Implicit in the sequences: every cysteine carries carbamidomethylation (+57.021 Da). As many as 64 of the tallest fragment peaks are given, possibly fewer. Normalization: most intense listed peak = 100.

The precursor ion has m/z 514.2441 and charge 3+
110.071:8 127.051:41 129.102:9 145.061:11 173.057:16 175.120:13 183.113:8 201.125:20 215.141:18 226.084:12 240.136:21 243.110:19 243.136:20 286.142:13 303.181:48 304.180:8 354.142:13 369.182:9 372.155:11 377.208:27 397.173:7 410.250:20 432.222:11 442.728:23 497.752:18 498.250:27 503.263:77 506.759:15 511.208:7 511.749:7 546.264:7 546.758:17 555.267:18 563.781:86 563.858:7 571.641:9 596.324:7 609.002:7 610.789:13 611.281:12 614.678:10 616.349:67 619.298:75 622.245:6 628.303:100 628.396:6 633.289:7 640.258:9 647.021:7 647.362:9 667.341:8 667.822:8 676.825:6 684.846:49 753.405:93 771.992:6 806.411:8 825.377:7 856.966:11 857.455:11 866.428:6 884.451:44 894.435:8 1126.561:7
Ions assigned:
  175.12 y1
  303.18 y2
  432.22 y3
  503.26 y4
  616.35 y5
  753.41 y6
  377.21 y6^2
  884.45 y7
  442.73 y7^2
  506.76 y8^2
  1126.56 y9
  563.78 y9^2
  628.30 y10^2
  684.85 y11^2
  173.06 b2
  286.14 b3
  497.75 y8-H2O^2
  498.25 y8-NH3^2
  555.27 y9-NH3^2
  619.30 y10-H2O^2
  397.17 b4-H2O
  640.26 b6-NH3
  145.06 a2
  215.14 int LE-CO
  243.11 int NQ
  243.14 int LE
  354.14 int ENQ-H2O
  372.16 int ENQ
  110.07 imm H
Suggested sequence: GDLENQMHIAEQR, 99%
Elemental formula: C62H101N21O23S; Calculated mass: 1539.7100 Da; Error: +0.3 ppm; Cleavages seen: 11 of 12; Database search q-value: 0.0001; Source protein: E3 ubiquitin-protein ligase ARIH2 (ARIH2, O95376); Precursor neutral mass: 1539.710 Da

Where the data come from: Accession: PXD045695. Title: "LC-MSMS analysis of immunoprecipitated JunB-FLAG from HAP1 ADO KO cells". Origin (species): Homo sapiens. Flag-Trap immunoprecipitation of JUNB-FLAG, on-bead reduction (DTT), alkylation (chloroacetamide), overnight Arg-C digestion, C18 desalting; nanoLC (Ultimate 3000, EASY-spray) coupled to Orbitrap Eclipse, label-free DDA. Note that the data were acquired on Orbitrap Eclipse with HCD fragmentation.